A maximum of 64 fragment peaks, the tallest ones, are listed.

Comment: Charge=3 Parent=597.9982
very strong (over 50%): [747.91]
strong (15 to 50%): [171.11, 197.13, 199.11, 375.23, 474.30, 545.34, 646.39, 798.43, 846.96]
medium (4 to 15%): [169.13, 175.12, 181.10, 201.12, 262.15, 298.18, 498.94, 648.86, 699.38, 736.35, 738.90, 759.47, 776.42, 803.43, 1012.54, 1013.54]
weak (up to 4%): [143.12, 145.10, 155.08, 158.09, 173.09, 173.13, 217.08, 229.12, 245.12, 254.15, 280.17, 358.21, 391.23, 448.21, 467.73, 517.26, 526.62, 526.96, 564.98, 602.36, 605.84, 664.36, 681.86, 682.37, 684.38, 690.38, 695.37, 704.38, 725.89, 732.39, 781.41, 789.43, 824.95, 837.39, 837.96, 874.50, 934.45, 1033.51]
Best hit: VPTPTVSITDLTAVLSR plus a sodium ion in place of a proton (+21.982 Da), site not determined 90%
Organism: Coprothermobacter proteolyticus | Measured neutral mass: 1790.973 Da
Interpreted peaks:
mz,ion
143.12,int AV-CO
145.10,int TA-CO
155.08,int TA-H2O
158.09,y1-NH3
169.13,a2
171.11,int AV
173.09,int TA
173.13,int TV-CO
175.12,y1
181.10,int PT-H2O
197.13,b2
199.11,int PT
201.12,int TV
245.12,y2-NH3
262.15,y2
280.17,b3-H2O
298.18,b3
358.21,y3-NH3
375.23,y3
474.30,y4
498.94,y14(3+)
545.34,y5
564.98,y16(3+)
646.39,y6
648.86,y12(2+)
664.36,b7-H2O
682.37,b7
690.38,y13-H2O(2+)
699.38,y13(2+)
738.90,y14-H2O(2+)
747.91,y14(2+)
759.47,y7
789.43,y15-H2O(2+)
798.43,y15(2+)
837.96,y16-H2O(2+)
846.96,y16(2+)
1033.51,b10

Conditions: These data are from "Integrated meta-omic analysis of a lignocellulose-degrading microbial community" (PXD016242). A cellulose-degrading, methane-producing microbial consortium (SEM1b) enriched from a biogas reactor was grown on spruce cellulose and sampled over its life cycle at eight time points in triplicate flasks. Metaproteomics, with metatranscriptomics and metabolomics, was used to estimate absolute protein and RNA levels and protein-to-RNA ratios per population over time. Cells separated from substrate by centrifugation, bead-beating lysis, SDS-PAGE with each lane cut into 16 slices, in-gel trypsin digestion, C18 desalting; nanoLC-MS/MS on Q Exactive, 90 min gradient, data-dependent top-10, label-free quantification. Digestion of the proteins employed trypsin. Data were collected with HCD fragmentation on Q Exactive.